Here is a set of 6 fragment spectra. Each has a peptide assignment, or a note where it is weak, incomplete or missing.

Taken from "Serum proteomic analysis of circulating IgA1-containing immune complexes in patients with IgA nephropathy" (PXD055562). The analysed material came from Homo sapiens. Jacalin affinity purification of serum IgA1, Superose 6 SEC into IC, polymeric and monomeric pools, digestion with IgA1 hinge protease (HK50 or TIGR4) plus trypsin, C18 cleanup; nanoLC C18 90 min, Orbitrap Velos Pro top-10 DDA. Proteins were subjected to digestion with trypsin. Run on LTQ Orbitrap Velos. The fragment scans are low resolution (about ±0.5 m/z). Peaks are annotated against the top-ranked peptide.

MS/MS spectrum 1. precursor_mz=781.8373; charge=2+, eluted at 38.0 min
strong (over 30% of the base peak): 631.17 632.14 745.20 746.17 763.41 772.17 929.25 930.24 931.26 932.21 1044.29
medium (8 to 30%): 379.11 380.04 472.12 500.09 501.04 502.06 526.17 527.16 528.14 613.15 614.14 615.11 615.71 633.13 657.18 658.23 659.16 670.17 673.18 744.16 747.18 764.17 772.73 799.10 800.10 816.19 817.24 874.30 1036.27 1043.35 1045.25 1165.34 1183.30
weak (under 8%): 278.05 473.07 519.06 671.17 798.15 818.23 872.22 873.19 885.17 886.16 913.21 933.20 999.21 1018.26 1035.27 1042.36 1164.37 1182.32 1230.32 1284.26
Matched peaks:
| m/z | ion |
|---|---|
| 278.05 | y2 |
| 379.11 | y3 |
| 500.09 | b4-18 |
| 526.17 | y4 |
| 613.15 | b5-18 |
| 614.14 | b5-17 |
| 615.71 | y10^2+ |
| 631.17 | b5 |
| 657.18 | y5 |
| 670.17 | b6-18 |
| 673.18 | y11^2+ |
| 744.16 | y6 |
| 772.17 | prec-18^2+ |
| 817.24 | b7 |
| 818.23 | b7 isotope |
| 913.21 | y8-17 |
| 930.24 | y8 |
| 1018.26 | b9-17 |
| 1035.27 | b9 |
| 1043.35 | y9 |
| 1164.37 | b10-18 |
| 1182.32 | b10 |
Best hit: ESDWLGESMFTCR isolated at M+2 (good)
Mods: none
Formula: C66H97N17O23S2
Bonds covered: 9 of 12
Neutral mass: 1561.660 Da (M+2 peak)

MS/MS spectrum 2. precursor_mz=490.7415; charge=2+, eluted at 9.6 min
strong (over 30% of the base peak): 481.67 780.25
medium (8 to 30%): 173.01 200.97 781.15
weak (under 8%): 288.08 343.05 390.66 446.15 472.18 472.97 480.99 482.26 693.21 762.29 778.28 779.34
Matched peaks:
| m/z | ion |
|---|---|
| 173.01 | a2 |
| 200.97 | b2 |
| 288.08 | b3 |
| 446.15 | b5 |
| 481.67 | prec-18^2+ |
| 693.21 | y7 |
| 762.29 | y8-18 |
| 780.25 | y8 |
| 781.15 | y8 isotope |
Best hit: TVSGTDCVAK (fair)
Neutral mass: 979.468 Da

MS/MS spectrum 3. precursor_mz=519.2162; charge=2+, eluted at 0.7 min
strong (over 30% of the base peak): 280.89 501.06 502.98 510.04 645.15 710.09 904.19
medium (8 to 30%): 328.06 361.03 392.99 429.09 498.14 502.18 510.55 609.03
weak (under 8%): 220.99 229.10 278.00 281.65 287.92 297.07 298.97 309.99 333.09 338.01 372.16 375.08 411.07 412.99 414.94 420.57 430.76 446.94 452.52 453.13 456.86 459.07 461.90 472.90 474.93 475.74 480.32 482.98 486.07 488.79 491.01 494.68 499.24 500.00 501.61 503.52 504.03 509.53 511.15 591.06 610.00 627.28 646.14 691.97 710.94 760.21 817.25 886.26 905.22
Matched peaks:
| m/z | ion |
|---|---|
| 220.99 | y2 |
| 229.10 | b2 |
| 278.00 | y3 |
| 309.99 | b3-18 |
| 328.06 | b3 |
| 375.08 | y4-18 |
| 392.99 | y4 |
| 411.07 | b4-18 |
| 429.09 | b4 |
| 498.14 | b5-18 |
| 499.24 | b5-18 isotope |
| 510.04 | prec-18^2+ |
| 591.06 | y6-18 |
| 609.03 | y6 |
| 610.00 | y6 isotope |
| 645.15 | b6 |
| 646.14 | b6 isotope |
| 710.09 | y7 |
| 710.94 | y7 isotope |
| 760.21 | b7 |
| 817.25 | b8 |
| 886.26 | b9-18 |
| 904.19 | b9 |
| 905.22 | b9 isotope |
Best hit: EVVTSEDGSD (firm)
Mods: none
Formula: C40H64N10O22
Error: -1.7 ppm
Bonds covered: 7 of 9
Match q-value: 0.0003
Neutral mass: 1036.418 Da
Cleavage: one end was not made by the enzyme

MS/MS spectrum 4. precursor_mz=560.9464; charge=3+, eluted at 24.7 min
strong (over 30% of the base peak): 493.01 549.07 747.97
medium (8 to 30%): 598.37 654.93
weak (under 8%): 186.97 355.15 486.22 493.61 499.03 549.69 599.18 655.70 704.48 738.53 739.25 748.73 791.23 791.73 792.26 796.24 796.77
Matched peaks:
| m/z | ion |
|---|---|
| 493.01 | y14-18^3+ |
| 549.69 | y10^2+ |
| 598.37 | y11^2+ |
| 654.93 | y12^2+ |
| 704.48 | y13^2+ |
| 747.97 | y14^2+ |
| 791.23 | y15^2+ |
Best hit: VSSVLPGCAEPWNHGK (firm)
Mods: none
Formula: C74H113N21O22S
Error: +5.0 ppm
Bonds covered: 6 of 15
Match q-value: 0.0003
Neutral mass: 1679.817 Da
Cleavage: one end was not made by the enzyme

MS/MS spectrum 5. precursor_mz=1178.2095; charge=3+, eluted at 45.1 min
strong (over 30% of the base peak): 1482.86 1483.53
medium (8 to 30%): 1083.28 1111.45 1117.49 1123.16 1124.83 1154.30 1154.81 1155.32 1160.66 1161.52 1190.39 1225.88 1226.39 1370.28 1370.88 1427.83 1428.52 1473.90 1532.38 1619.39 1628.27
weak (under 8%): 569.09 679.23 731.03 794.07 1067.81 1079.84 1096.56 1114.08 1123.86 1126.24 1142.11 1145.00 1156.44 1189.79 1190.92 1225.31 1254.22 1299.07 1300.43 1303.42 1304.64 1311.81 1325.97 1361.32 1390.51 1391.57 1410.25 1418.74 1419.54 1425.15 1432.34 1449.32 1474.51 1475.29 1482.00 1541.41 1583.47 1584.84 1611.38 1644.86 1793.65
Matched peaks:
| m/z | ion |
|---|---|
| 569.09 | b5 |
| 679.23 | y6 |
| 794.07 | y7 |
| 1083.28 | y10 |
| 1117.49 | y21^2+ |
| 1154.30 | y11 |
| 1154.81 | b22^2+ |
| 1190.39 | b23^2+ |
| 1225.88 | b24^2+ |
| 1304.64 | b26^2+ |
| 1370.28 | b27^2+ |
| 1390.51 | y27^2+ |
| 1427.83 | b28^2+ |
| 1473.90 | y29-18^2+ or y29-17^2+ |
| 1482.86 | y29^2+ |
| 1532.38 | y30^2+ |
| 1583.47 | y15 |
| 1611.38 | b16 |
| 1793.65 | y17 |
Best hit: VQQNVPSGTDTGDPQSKPLGDWAAGTMDPESSIF (good)
Mods: none
Formula: C151H230N40O56S
Error: -0.9 ppm
Bonds covered: 13 of 33
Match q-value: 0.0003
Neutral mass: 3531.607 Da
Cleavage: one end was not made by the enzyme

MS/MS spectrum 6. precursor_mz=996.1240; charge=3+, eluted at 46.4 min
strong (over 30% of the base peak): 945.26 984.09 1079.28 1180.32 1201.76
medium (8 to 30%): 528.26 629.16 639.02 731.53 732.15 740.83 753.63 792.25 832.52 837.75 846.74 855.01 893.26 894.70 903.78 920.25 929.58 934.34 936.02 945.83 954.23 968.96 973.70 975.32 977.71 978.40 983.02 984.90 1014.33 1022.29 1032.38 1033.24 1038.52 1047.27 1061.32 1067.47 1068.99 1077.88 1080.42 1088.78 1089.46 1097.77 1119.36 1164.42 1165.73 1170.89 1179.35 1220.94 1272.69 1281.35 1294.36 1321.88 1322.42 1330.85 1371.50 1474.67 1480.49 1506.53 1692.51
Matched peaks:
| m/z | ion |
|---|---|
| 629.16 | y6 |
| 740.83 | y13^2+ |
| 753.63 | b13^2+ |
| 792.25 | y7 |
| 837.75 | b14-18^2+ |
| 846.74 | b14^2+ |
| 893.26 | y8 |
| 903.78 | b15^2+ |
| 934.34 | y16^2+ |
| 945.26 | b16-18^2+ |
| 954.23 | b16^2+ |
| 977.71 | y17^2+ |
| 983.02 | b17^2+ |
| 1022.29 | y9 |
| 1032.38 | b9 |
| 1033.24 | b9 isotope |
| 1038.52 | b18-18^2+ |
| 1047.27 | b18^2+ |
| 1061.32 | y10-18 |
| 1068.99 | y19-18^2+ |
| 1077.88 | y19^2+ |
| 1079.28 | y10 |
| 1080.42 | y10 isotope |
| 1097.77 | b19^2+ |
| 1119.36 | b10 |
| 1179.35 | b20^2+ |
| 1180.32 | y11 |
| 1220.94 | b21-18^2+ |
| 1281.35 | b22^2+ |
| 1294.36 | y12 |
| 1330.85 | b23^2+ |
| 1371.50 | b24-18^2+ |
| 1480.49 | y13 |
| 1506.53 | b13 |
Best hit: YFAHSILTVSEEEWNTGETYTCVVAH (firm)
Mods: none
Formula: C134H192N32O44S
Error: +0.4 ppm
Bonds covered: 13 of 25
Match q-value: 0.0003
Neutral mass: 2985.350 Da
Cleavage: one end was not made by the enzyme